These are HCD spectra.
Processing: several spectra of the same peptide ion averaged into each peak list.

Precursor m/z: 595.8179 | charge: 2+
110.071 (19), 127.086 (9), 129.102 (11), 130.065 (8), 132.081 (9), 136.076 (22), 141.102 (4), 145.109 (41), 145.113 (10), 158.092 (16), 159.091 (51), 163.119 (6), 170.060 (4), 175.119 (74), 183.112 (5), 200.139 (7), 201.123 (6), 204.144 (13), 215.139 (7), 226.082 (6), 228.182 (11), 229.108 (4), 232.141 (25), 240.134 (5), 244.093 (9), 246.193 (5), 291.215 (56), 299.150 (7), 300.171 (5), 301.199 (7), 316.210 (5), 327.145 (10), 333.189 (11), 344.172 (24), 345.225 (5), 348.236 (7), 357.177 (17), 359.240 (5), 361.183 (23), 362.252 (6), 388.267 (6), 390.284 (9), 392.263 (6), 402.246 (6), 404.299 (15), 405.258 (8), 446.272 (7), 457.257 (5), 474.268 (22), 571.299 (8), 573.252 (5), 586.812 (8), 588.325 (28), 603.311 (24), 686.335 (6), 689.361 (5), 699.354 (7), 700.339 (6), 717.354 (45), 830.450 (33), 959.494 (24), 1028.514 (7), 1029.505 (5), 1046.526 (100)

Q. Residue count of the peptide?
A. Peptide length = 8 residues.

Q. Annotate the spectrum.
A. 175.119: y1 | 588.325: y4 | 959.494: y7 | 232.141: b1 | 361.183: b2 | 474.268: b3 | 603.311: b4 | 717.354: b5 | 158.092: y1-NH3 | 344.172: y2-NH3 | 457.257: y3-NH3 | 571.299: y4-NH3 | 204.144: a1 | 333.189: a2 | 446.272: a3 | 689.361: a5 | 586.812: precursor-H2O++ | 226.082: int. EN-H2O | 244.093: int. EN | 300.171: int. LW | 357.177: int. LEN | 159.091: Imm-W | 145.109: tag ion

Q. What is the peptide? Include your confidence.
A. (itraq4)-SELENLWR 0.99

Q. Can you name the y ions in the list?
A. y1, y4 and y7.

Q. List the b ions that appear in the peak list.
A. b1, b2, b3, b4 and b5.

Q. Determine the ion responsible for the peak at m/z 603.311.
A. Ion: b4. m/z: 603.311. Corresponds to the first 4 residues (SELE), charge 1+.